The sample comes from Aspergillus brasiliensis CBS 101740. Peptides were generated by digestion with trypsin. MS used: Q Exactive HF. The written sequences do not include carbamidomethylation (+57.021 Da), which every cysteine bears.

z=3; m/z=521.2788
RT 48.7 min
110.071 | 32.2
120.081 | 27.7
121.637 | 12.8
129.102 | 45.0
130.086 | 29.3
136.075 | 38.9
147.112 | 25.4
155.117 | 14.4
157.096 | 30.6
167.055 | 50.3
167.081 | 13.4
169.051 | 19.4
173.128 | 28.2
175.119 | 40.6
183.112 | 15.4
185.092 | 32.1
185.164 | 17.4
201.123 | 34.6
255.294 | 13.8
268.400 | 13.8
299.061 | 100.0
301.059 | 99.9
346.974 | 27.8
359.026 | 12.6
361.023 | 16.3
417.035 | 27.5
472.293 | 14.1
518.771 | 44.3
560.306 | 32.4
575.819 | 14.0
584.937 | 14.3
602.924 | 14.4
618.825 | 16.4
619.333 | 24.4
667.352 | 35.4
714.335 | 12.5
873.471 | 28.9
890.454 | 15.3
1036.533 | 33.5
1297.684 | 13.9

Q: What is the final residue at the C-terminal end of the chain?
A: Residue: arginine (R).

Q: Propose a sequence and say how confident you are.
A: LDPSIYEAIQKER, near certain, 99%

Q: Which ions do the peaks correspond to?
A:
y8++: 518.771
y1+: 175.119
immonium Y: 136.075
y11++: 667.352
a2+: 201.123
y8+: 1036.533
y4+: 560.306
y7+: 873.471
y10++ 13C: 619.333
y10++: 618.825

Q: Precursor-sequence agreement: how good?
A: The deviation from the calculated m/z of 521.2789 is -0.1 ppm.